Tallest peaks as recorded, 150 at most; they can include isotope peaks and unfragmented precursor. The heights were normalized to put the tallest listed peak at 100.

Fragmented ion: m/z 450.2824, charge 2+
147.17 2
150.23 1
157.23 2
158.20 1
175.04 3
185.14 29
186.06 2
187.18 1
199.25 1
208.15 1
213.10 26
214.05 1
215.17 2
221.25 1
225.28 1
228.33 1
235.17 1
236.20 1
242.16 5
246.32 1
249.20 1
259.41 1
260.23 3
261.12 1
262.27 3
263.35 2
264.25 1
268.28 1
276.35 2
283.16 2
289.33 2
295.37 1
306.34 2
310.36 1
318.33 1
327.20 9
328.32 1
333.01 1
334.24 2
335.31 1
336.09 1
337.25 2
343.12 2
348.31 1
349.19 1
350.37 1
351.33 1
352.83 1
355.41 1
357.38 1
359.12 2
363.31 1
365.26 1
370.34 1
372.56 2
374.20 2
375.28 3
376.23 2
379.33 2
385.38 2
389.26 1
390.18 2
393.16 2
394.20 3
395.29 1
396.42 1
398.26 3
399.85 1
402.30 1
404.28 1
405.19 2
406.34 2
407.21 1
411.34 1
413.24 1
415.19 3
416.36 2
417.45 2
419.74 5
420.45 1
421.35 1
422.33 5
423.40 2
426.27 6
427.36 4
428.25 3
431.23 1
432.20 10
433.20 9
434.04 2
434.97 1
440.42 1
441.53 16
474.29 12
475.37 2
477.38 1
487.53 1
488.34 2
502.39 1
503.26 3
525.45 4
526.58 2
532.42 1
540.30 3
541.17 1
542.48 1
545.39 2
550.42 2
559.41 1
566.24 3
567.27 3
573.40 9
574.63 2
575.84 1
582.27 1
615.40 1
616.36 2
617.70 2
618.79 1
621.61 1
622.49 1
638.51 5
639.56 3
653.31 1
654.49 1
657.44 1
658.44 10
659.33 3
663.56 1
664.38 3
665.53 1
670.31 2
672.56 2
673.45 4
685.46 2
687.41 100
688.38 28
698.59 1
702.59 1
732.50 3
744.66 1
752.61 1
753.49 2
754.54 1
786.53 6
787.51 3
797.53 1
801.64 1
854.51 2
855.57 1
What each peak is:
y6 687.41
a2 185.14
y6 M+1 688.38
b2 213.10
parent-H2O 2+ 441.53
y4 474.29
y5 573.40
b3 327.20
b4 426.27
y7 786.53
b6 638.51
b5 525.45
y3 375.28
a4 398.26
y2 262.27
y7 M+1 787.51
b7 753.49
y4 M+1 475.37
b5 M+1 526.58
Top candidate: LVNVVLDK
Confidence: high, 99%
Molecular formula: C41H74N10O12
Mass error: +1.6 ppm
Matched intensity: 52%
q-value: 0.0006
Measured neutral mass: 898.550 Da
Order not shown by the fragments: none

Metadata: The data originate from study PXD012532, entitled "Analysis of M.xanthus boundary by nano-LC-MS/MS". The specimen is from Myxococcus xanthus DK 1622. Conditions of this sample: strain: DK1622; material: colony cells from interaction zone; medium: CTT agar (1.5%); pairing: wild type with wild type (non-boundary); genotype: wild type. Proteins were cut into peptides with trypsin. Instrument = LTQ Orbitrap Velos; fragmentation = CID. Fragment m/z values are accurate only to about 0.5.